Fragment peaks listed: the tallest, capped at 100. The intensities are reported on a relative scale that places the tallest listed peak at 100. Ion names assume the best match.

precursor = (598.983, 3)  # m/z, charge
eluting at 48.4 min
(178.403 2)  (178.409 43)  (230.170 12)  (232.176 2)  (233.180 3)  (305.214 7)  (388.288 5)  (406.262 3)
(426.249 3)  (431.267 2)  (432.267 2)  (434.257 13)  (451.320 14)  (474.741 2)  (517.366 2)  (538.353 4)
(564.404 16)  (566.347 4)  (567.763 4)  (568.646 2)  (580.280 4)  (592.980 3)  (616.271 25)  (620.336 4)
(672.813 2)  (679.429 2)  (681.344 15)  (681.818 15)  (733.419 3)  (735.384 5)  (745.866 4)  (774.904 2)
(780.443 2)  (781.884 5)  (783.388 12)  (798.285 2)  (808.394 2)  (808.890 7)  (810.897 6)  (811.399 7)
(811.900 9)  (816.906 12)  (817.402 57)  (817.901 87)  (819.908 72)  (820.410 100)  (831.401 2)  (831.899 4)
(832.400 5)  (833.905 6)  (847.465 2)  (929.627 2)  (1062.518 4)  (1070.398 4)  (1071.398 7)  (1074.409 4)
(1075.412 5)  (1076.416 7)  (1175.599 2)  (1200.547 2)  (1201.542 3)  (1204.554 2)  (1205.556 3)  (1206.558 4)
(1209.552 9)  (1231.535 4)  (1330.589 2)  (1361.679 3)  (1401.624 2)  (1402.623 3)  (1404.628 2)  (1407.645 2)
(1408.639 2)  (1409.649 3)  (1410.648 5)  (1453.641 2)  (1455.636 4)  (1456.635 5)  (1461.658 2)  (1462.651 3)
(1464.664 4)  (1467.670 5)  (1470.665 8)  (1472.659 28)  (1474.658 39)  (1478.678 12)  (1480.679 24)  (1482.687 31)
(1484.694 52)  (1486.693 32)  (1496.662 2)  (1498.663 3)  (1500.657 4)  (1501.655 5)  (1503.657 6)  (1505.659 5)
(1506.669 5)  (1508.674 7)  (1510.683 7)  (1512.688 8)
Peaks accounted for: y1 +K[TMTpro] at 451.320, y2 +L at 564.404, y5²⁺ +SC[Carbamidomethyl]D[Cation:Na] at 474.741, y6 +N at 1062.518, y7 +L at 1175.599, y8 +W at 1361.679, y8²⁺ at 681.344, b1 +[TMTpro]-E at 434.257, b2 +W at 620.336, b3 +L at 733.419, b4 +N at 847.465, b7 +SC[Carbamidomethyl]D[Cation:Na] at 1231.535, a1 at 406.262, precursor-H2O³⁺ at 592.980, whole tag at 305.214
Proposed sequence: [TMTpro]-EWLNSC[Carbamidomethyl]DLK[TMTpro] + a sodium ion in place of a proton (+21.982 Da) (site open) [low]

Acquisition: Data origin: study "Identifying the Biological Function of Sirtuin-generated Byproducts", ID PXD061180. Taxonomy: Homo sapiens. The sample: strain: HCT116; material: cell lysate; extract: soluble fraction after 48-58 °C heat gradient; multiplexed treatments: water control, O-acetyl-ADP-ribose, ADP-ribose, nicotinamide, NAD, AMP (1 mM each). Proteolysis was carried out with trypsin. Acquired on Orbitrap Fusion Lumos with HCD.